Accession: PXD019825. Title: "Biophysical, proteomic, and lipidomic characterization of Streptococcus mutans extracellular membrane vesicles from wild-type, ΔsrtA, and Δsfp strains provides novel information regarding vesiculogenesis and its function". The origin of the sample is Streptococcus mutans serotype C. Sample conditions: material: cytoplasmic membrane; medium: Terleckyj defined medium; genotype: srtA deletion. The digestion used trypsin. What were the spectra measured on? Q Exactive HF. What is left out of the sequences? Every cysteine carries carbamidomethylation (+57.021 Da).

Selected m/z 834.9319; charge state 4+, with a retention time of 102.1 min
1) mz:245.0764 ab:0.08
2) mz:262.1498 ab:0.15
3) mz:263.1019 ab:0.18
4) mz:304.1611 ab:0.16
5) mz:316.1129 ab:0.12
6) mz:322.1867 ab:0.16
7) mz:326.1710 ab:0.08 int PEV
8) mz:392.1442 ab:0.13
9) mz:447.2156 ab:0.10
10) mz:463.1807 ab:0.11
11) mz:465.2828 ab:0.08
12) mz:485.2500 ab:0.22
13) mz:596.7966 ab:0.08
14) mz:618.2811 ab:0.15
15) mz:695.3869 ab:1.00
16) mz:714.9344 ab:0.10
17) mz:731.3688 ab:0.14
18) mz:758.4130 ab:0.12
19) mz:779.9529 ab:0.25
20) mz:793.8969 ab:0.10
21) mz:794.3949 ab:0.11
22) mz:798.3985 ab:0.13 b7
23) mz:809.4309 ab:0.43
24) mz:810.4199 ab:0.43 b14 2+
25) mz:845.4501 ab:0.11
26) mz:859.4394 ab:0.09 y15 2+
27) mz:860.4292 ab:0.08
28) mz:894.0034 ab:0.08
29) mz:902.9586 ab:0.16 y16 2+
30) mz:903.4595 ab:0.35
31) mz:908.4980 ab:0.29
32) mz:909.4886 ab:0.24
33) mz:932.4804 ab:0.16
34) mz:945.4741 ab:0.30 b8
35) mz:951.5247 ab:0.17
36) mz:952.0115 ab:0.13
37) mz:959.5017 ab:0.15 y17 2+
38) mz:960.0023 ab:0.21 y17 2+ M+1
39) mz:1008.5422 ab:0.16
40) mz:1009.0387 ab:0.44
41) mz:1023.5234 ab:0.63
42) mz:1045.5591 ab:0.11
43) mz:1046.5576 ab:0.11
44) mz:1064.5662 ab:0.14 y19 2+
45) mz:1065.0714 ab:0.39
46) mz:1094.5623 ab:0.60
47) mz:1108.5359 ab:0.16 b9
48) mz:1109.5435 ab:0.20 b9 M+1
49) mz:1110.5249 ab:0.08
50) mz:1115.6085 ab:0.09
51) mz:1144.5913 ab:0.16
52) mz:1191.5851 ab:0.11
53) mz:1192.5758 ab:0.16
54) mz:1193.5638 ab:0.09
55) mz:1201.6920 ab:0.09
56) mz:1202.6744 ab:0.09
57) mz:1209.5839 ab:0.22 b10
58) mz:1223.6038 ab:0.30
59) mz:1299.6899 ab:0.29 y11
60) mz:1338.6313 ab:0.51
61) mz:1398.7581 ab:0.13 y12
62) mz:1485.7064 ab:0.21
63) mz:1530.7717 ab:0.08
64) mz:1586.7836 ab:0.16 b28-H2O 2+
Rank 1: KTPEVDQFYTPLLSSTMVSDELE[Methyl]RPNVVK (prob. 0.15); KTPEVDQFYTPLLSSTMVSDE[Methyl]LERPNVVK (prob. 0.15); KTPEVDQFYTPLLSSTMVSD[Methyl]ELERPNVVK (prob. 0.05); none of these (prob. 0.65)
Same sequence; the site is what is uncertain.
Measured neutral mass: 3335.698 Da